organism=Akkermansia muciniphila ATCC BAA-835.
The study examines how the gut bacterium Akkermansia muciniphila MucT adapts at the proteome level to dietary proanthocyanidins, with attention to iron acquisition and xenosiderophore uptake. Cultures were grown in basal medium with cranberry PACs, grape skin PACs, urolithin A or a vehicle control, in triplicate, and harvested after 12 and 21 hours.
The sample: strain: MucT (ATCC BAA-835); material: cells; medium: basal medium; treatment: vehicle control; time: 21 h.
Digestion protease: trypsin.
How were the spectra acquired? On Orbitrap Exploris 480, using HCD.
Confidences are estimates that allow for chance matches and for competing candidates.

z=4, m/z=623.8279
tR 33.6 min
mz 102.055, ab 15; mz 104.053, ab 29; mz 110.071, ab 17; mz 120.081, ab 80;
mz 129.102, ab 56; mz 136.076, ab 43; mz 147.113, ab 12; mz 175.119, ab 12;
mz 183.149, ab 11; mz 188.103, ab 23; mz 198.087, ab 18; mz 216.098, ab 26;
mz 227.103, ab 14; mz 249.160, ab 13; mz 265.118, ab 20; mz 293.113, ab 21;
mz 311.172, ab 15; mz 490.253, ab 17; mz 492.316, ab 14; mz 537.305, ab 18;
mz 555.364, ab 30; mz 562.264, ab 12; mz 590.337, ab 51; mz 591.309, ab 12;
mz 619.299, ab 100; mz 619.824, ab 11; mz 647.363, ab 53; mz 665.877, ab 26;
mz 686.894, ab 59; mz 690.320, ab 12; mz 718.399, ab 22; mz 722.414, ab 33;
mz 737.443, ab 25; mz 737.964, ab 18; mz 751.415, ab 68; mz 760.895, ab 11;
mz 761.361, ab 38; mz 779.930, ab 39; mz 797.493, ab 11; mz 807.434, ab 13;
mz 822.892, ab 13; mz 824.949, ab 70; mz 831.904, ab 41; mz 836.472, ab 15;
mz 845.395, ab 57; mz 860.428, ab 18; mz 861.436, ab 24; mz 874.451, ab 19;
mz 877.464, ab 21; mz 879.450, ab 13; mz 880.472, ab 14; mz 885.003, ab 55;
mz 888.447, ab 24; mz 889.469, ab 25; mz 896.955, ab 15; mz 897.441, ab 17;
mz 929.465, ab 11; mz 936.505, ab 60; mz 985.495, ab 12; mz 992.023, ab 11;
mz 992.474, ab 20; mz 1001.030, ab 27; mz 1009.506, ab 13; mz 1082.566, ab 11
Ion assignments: y1 175.119; y11^2 665.877; y12^2 722.414; y13^2 779.930; y14^2 836.472; y15^2 885.003; y15^3 590.337; y16^2 936.505; y17^2 1001.030; y18^2 1082.566; b2 216.098; y17-H2O^2 992.023; b2-H2O 198.087; b3-H2O 311.172; a2 188.103; imm. E 102.055; imm. Y 136.076
Sequences that fit:
  NTIYECPLDLSQDKIDRIVTR, probability 0.99
Formula: C107H178N30O36S
Error: +3.4 ppm
Explained intensity: 28%
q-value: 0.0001
Protein match: CTP synthase (pyrG, B2ULX0)
Location: 243-263
Observed mass: 2491.282 Da